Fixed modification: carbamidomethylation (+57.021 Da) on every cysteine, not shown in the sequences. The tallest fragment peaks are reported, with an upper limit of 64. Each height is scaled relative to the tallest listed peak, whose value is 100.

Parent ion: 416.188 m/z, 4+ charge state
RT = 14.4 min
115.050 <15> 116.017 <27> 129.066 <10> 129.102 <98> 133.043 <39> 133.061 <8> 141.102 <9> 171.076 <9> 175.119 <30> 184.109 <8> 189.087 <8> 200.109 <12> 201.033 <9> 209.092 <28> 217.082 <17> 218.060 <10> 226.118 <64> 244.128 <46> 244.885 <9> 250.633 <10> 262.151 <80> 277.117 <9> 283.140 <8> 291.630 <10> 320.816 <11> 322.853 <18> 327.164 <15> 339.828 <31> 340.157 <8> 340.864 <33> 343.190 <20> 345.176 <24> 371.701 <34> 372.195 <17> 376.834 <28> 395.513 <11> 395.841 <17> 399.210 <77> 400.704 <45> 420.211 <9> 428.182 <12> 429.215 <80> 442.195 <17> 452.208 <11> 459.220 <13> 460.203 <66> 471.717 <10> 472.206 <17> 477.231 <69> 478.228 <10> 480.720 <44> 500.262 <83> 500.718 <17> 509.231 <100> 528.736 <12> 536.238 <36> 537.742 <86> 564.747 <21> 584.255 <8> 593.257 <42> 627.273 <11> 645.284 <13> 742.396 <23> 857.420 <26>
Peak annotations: 175.119: y1 +R | 262.151: y2 +S | 399.210: y3 +H | 200.109: y3^2 | 500.262: y4 +T | 250.633: y4^2 | 742.396: y5 +K(gg) | 371.701: y5^2 | 857.420: y6 +D | 429.215: y6^2 | 509.231: y7^2 +C | 537.742: y8^2 +G | 244.128: b2 +DK | 345.176: b3 +T | 460.203: b4 +D | 645.284: b6 +QG | 420.211: y6-H2O^2 | 500.718: y7-NH3^2 | 528.736: y8-H2O^2 | 593.257: y9-NH3^2 | 226.118: b2-H2O | 327.164: b3-H2O | 442.195: b4-H2O | 627.273: b6-H2O | 189.087: internal TD-CO | 217.082: internal TD | 218.060: internal GC | 459.220: internal DK(gg)T | 133.043: imm. C(cam)
Suggested sequence: DKTDQGCDK(gg)THSR
Confidence in the match: near certain
Molecular formula: C63H104N24O27S
Calculated monoisotopic mass: 1660.7223 Da
Matched intensity: 59%
Protein's organism: Mus musculus
Measured neutral mass: 1660.723 Da

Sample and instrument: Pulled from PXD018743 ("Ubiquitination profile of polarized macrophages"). The sample analysed here came from Mus musculus. Sample details: material: macrophages; treatment: lipopolysaccharide; extract: K-ε-GG ubiquitin remnant peptide enrichment. Protein cleavage by trypsin. The fragmentation method was HCD, and the measurements were made on Q Exactive.